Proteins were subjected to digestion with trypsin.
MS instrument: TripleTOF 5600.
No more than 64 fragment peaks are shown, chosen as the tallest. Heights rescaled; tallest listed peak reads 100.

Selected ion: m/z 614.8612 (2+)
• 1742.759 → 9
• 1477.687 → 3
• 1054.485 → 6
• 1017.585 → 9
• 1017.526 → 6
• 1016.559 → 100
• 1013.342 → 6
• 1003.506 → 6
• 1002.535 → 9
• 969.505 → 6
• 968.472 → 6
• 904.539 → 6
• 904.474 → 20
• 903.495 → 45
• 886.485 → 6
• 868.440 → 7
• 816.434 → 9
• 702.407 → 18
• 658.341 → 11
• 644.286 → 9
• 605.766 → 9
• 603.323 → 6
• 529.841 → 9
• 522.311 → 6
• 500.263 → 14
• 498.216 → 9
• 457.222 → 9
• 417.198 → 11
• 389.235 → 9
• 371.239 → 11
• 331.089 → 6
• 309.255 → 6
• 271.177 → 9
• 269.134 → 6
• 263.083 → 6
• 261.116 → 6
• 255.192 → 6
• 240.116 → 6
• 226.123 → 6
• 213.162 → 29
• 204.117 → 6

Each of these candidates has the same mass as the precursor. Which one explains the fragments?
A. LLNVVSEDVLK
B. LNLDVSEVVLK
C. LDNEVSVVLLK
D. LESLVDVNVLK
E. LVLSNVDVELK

The answer is E, LVLSNVDVELK.

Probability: 0.99
Annotation: 213.162 = b2, 389.235 = y3, 500.263 = y9-NH3++, 702.407 = y6, 816.434 = y7, 903.495 = y8, 1016.559 = y9